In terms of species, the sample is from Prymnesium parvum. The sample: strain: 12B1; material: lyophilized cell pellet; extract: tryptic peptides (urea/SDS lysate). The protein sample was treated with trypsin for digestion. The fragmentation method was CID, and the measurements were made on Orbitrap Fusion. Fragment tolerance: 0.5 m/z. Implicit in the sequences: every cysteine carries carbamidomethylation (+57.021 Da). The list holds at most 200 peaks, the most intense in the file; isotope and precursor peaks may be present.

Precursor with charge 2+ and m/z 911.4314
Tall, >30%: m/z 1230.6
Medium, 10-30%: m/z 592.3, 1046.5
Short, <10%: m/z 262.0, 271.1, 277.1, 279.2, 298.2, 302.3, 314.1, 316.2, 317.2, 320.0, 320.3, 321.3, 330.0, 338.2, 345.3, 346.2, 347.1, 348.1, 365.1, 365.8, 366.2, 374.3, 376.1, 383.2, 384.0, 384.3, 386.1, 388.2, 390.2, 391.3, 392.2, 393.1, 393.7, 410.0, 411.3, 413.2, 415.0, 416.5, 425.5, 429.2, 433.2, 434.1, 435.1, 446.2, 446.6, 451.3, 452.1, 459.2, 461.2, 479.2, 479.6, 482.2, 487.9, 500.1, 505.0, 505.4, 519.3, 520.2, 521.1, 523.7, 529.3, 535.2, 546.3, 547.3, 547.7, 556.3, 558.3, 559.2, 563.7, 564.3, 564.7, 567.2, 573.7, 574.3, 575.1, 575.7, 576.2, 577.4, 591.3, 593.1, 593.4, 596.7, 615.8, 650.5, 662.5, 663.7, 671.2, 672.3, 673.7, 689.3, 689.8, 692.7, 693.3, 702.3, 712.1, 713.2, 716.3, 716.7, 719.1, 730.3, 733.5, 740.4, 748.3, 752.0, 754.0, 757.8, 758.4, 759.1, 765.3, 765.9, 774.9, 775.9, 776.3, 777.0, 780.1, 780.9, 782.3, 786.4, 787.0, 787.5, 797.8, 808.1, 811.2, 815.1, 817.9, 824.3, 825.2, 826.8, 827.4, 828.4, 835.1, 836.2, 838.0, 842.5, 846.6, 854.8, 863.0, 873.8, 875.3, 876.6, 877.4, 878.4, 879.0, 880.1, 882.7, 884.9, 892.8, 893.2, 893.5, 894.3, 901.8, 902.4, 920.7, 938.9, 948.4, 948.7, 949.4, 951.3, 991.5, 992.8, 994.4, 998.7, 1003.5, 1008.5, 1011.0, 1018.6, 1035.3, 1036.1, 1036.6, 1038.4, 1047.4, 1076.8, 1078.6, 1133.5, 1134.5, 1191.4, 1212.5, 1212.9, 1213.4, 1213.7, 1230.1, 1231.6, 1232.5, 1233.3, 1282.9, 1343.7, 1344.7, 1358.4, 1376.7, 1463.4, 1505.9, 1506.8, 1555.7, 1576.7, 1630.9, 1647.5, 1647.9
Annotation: 451.3 a4, 479.2 b4, 564.3 a5, 574.3 b5-H2O, 575.1 b5-H2O M+1, 592.3 b5, 615.8 y11++, 776.3 b7, 786.4 y7, 1036.6 b9, 1046.5 y9, 1047.4 y9 M+1, 1230.6 y11, 1231.6 y11 M+1, 1343.7 y12, 1344.7 y12 M+1
First choice: LSDYLPSPYPNEEAAR
ID confidence: 0.90
Lower-ranked matches: none
Modified residues: none; Monoisotopic mass: 1820.8581 Da; Explained intensity: 68%; Bond coverage: 4 of 15; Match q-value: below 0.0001; Protein match: Cytochrome c domain-containing protein (AB1Y20_002227, A0AB34J8C5); Protein positions: 132-147; Observed mass: 1820.848 Da